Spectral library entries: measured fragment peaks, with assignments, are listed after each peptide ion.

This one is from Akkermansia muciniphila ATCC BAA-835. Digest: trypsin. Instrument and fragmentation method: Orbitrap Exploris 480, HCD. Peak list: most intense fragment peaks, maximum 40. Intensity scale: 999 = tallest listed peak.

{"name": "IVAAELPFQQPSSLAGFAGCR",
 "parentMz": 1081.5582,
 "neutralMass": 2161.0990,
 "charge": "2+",
 "msms": [[1679.8202,70],[1678.8458,88,"y16"],[1565.7549,999,"y15"],[1521.7548,62],[1468.7070,70,"y14"],[1321.6313,112,"y13"],[1279.6375,66],[1193.5750,254,"y12"],[1176.5529,59,"y12-NH3"],[1073.0447,59,"prec-NH3^2"],[1065.5159,830,"y11"],[840.4260,120,"y16^2 iso1"],[839.9199,85,"y16^2"],[783.3805,202,"y15^2"],[681.3150,104,"y7"],[614.3295,57],[610.2771,84,"y6"],[597.3615,166,"b6"],[569.3688,78,"a6"],[552.3409,76],[526.3239,59],[501.2459,176,"PFQQ internal"],[498.2930,162],[486.2778,57],[484.2780,488,"b5"],[456.2836,122,"a5"],[439.2554,62],[413.2419,60],[406.1871,87,"y4"],[385.2083,323,"AAEL internal"],[373.1882,115,"PFQ internal"],[371.1925,153,"VAAE internal"],[355.2346,110,"b4"],[314.1711,97,"AEL internal"],[284.1967,159,"b3"],[272.1240,154,"AAE internal"],[213.1602,114,"b2"],[185.1654,84,"a2"],[143.0817,58,"AA internal"],[129.1024,80]]}
How sure: very high, 99%

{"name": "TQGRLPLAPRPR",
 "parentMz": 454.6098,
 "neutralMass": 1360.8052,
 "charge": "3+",
 "msms": [[933.5177,142],[649.2725,135],[624.3560,479],[622.8793,118],[622.3687,178,"y11-NH3^2"],[613.8565,169],[603.3570,170],[579.3353,171,"y5-NH3"],[572.3252,258],[567.8132,537],[567.3080,168],[566.8561,136,"y10^2"],[562.2953,256],[558.3444,779,"y10-NH3^2"],[556.3204,135,"b5"],[525.3235,160,"y4"],[510.3005,432],[509.8015,191],[508.2990,348,"y4-NH3"],[478.2402,160],[448.9356,222,"prec-NH3^3"],[448.6085,148,"prec-H2O^3"],[442.9292,133],[439.9343,498],[428.2727,372,"y3"],[403.7532,221,"y7^2"],[369.7362,121],[312.1187,332],[311.2075,187],[297.1924,257],[272.1723,138,"y2"],[237.1347,141],[228.1707,138],[214.6401,836,"y3^2"],[199.1805,273],[175.1190,420,"y1"],[129.1022,999],[120.0807,144],[119.0816,205],[110.0710,191]]}
How sure: very high, 99%